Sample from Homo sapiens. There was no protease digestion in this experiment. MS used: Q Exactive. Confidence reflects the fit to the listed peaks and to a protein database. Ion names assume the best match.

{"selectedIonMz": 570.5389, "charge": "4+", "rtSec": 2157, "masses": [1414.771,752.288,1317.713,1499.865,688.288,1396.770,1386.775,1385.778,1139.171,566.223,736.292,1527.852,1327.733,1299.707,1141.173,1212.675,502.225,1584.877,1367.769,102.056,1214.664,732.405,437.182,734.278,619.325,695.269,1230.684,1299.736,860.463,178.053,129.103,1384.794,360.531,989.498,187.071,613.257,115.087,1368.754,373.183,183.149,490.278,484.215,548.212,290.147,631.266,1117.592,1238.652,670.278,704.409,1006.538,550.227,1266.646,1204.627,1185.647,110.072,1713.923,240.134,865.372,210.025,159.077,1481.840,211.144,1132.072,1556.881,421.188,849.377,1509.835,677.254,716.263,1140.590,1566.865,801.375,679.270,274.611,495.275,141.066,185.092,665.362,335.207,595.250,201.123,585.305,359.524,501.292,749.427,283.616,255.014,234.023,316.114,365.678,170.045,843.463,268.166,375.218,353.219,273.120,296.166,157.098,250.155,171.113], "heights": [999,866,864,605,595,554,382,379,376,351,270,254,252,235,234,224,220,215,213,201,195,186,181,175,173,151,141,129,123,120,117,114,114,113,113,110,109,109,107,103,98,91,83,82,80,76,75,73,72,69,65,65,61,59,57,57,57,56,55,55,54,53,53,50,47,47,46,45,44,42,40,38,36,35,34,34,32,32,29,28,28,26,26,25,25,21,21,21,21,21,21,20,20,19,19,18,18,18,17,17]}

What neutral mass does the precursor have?
With 1.00728 as the proton mass, (m/z − 1.00728) × 4 = 2278.126 Da.

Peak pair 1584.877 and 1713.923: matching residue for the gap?
The difference is 129.046, which corresponds to glutamate (E), residue mass 129.043.

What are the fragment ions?
Imm-E: 102.056
Imm-H: 110.072
int SP-CO: 157.098
int GE-CO: 159.077
int LG: 171.113
int PL-CO: 183.149
int SP: 185.092
int GE: 187.071
int LS: 201.123
int PL: 211.144
b2: 240.134
int PLG: 268.166
y2-NH3: 273.120
y4-H2O^2+: 274.611
y4^2+: 283.616
y2: 290.147
int GEE: 316.114
b3-H2O: 335.207
b3: 353.219
y3-CH4SO: 373.183
y3: 437.182
b4: 490.278
y4-CH4SO: 502.225
y4-H2O: 548.212
y4: 566.223
b5: 619.325
y5-CH4SO: 631.266
y5-H2O: 677.254
y6-CH4SO: 688.288
y5: 695.269
a6: 704.409
b6: 732.405
y6-H2O: 734.278
y6: 752.288
y7-CH4SO: 801.375
b7: 860.463
y7: 865.372
b8: 989.498
b9: 1117.592
b10-H2O: 1212.675
b10: 1230.684
b11-H2O: 1299.707
b11: 1317.713
a12: 1386.775
b12-H2O: 1396.770
b12: 1414.771
a13: 1499.865
b13-H2O: 1509.835
b13: 1527.852
a14: 1556.881
b14-H2O: 1566.865
b14: 1584.877
b15: 1713.923

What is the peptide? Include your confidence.
[Gln->pyro-Glu]-QKLHELQEKLSPLGEEM[Oxidation]RD (99%)

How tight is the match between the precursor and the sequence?
Error in ppm: +0.1 (calculated m/z 570.5389).

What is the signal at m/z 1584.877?
Peak at m/z 1584.877, assigned b14: the first 14 residues (QKLHELQEKLSPLG), charge 1+.

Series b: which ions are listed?
b2, b3, b4, b5, b6, b7, b8, b9, b10, b11, b12, b13, b14 and b15.